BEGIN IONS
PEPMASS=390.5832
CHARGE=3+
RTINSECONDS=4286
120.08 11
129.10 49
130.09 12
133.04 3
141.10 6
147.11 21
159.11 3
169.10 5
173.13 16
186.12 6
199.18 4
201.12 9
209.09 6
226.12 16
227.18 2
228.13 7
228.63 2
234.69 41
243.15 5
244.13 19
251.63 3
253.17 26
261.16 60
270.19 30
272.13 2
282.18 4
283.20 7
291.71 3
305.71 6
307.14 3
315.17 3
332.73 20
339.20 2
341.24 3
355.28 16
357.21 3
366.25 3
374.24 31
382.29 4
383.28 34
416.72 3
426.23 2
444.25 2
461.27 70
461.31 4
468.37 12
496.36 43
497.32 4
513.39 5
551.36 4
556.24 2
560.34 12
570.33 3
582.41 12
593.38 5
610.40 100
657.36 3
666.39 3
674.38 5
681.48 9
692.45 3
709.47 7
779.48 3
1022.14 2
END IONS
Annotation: 147.11 y1 +K, 261.16 y2 +N, 374.24 y3 +L, 461.27 y4 +S, 560.34 y5 +V, 674.38 y6 +N, 270.19 b2 +LR, 383.28 b3 +I, 496.36 b4 +L, 610.40 b5 +N, 305.71 b5++, 709.47 b6 +V, 129.10 y1-H2O, 130.09 y1-NH3, 243.15 y2-H2O, 244.13 y2-NH3, 357.21 y3-NH3, 444.25 y4-NH3, 657.36 y6-NH3, 253.17 b2-NH3, 366.25 b3-NH3, 593.38 b5-NH3, 692.45 b6-NH3, 779.48 b7-NH3, 355.28 a3, 468.37 a4, 582.41 a5, 681.48 a6, 173.13 internal SL-CO, 199.18 internal IL-CO, 201.12 internal SL, 227.18 internal IL, 228.13 internal LN, 315.17 internal SLN, 497.32 internal RILN
Hits:
#1 LRILNVSLNK (99%)
Elemental formula: C52H96N16O14
Calculated mass: 1168.7292 Da
Explained intensity: 79%
Residues the ladder does not order: L1-R2

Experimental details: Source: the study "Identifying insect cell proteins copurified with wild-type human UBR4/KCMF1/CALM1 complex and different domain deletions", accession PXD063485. Organism of origin: Trichoplusia ni. Conditions of this sample: strain: High Five cells; material: purified recombinant human UBR4/KCMF1/CALM1 complex with copurified insect proteins; extract: HisTrap affinity and size-exclusion purification. Peptides were generated by digestion with trypsin. Instrument used: Orbitrap Exploris 480. Fragmentation used: HCD.